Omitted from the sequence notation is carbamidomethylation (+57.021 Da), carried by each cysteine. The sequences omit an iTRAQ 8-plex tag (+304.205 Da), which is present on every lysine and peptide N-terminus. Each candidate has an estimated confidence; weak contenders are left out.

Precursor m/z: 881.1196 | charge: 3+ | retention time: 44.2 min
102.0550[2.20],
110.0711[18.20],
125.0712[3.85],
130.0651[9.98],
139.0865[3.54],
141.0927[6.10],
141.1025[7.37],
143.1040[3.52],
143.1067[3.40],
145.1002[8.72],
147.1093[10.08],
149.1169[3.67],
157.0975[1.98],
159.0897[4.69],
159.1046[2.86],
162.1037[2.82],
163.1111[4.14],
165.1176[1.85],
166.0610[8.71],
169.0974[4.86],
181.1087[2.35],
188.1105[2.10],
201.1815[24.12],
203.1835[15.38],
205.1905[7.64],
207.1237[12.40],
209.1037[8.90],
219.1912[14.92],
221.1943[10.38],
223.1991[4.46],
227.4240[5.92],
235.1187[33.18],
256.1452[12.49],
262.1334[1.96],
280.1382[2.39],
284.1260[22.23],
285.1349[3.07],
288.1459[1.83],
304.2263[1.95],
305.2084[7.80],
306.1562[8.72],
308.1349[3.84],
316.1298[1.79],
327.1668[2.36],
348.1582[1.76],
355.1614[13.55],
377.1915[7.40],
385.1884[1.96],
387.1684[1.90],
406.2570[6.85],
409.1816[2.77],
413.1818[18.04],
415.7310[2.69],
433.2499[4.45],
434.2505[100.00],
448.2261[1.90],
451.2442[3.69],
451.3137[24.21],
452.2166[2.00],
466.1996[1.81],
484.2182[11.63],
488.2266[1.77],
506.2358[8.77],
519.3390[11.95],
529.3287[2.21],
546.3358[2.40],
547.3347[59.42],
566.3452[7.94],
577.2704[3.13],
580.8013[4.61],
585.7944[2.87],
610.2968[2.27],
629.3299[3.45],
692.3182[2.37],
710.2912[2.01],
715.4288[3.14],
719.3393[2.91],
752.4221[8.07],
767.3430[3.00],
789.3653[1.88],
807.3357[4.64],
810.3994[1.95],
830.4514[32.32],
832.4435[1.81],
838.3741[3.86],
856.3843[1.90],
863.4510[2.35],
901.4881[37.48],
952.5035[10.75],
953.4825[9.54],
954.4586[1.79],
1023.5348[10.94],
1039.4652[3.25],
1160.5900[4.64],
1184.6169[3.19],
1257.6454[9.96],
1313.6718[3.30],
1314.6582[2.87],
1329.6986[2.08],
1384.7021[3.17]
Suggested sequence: EIPADAPWEAPHAAEWDK - high
PTMs: only the fixed ones
Molecular formula: C107[13C]14H177N29[15N]2O35
Monoisotopic mass: 2640.3434 Da
Precursor error: -2.4 ppm
Share of listed intensity explained: 64%
Bonds covered: 14 of 17
Species: Capra hircus
Order taken from the database: P3-A4, P7-W8, A14-E15
What each peak is: 451.31 is y1, 566.35 is y2, 752.42 is y3, 952.50 is y5, 1023.53 is y6, 1160.59 is y7, 580.80 is y7++, 1257.65 is y8, 629.33 is y8++, 434.25 is b1, 547.33 is b2, 715.43 is b4, 830.45 is b5, 901.49 is b6, 1184.62 is b8, 1313.67 is b9, 1384.70 is b10, 863.45 is y4-H2O, 529.33 is b2-H2O, 406.26 is a1, 519.34 is a2, 141.10 is internal PA-CO, 169.10 is internal PA, 181.11 is internal HA-CO, 207.12 is internal PH-CO, 209.10 is internal HA, 235.12 is internal PH, 280.14 is internal HAA, 306.16 is internal APH, 316.13 is internal WE, 355.16 is internal PADA, 377.19 is internal APHA, 409.18 is internal HAAE, 413.18 is internal PWE, 484.22 is internal APWE, 506.24 is internal PHAAE, 102.06 is imm. E, 110.07 is imm. H, 159.09 is imm. W, 305.21 is intact tag

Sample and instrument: Sampled organism(s): Capra hircus. Conditions of this sample: strain: Anhui white goat; material: ovary; itraq mix: prepubertal and pubertal ovaries. For digestion, trypsin was used. The instrument used was Q Exactive HF.